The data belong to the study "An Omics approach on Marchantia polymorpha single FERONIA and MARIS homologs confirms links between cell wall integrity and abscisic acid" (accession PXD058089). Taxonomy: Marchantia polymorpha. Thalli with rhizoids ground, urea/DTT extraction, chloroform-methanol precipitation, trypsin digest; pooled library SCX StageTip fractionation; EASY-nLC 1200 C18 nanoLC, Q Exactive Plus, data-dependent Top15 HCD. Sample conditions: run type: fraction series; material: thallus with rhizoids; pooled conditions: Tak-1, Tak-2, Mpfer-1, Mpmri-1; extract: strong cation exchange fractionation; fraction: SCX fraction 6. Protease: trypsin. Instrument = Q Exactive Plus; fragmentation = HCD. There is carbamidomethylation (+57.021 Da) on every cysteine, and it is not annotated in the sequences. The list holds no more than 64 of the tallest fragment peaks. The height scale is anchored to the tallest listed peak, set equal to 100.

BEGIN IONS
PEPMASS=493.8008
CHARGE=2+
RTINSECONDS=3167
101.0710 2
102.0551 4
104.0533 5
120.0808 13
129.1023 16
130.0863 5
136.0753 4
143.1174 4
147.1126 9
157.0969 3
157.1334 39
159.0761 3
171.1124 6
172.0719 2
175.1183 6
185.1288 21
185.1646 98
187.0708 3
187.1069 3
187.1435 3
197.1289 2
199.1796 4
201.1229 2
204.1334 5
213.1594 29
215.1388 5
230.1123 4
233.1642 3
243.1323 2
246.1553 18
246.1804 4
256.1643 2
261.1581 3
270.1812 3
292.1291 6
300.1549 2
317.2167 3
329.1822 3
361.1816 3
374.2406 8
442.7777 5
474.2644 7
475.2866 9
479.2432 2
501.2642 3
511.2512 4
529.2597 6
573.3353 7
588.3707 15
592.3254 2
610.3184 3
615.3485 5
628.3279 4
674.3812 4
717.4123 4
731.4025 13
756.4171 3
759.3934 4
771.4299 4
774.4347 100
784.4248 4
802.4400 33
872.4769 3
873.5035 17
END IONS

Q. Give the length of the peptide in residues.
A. The peptide is 10 residues long.

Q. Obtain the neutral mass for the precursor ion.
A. Subtract 1.00728 from the m/z and multiply the result by 2: 985.587 Da.

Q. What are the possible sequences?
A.
1) LVGELTGAVK (probable, 90%)

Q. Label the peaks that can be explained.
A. 147.1126 [y1] | 246.1804 [y2] | 317.2167 [y3] | 374.2406 [y4] | 475.2866 [y5] | 588.3707 [y6] | 717.4123 [y7] | 774.4347 [y8] | 873.5035 [y9] | 213.1594 [b2] | 270.1812 [b3] | 129.1023 [y1-H2O] | 130.0863 [y1-NH3] | 756.4171 [y8-H2O] | 185.1646 [a2] | 143.1174 [AV-CO internal] | 157.0969 [VG internal] | 159.0761 [TG internal] | 171.1124 [AV internal] | 187.0708 [GE internal] | 187.1435 [LT-CO internal] | 197.1289 [LT-H2O internal] | 215.1388 [LT internal] | 230.1123 [TGA internal] | 243.1323 [EL internal] | 300.1549 [GEL internal] | 329.1822 [TGAV internal] | 102.0551 [Imm-E]

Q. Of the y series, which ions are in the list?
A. y1, y2, y3, y4, y5, y6, y7, y8 and y9.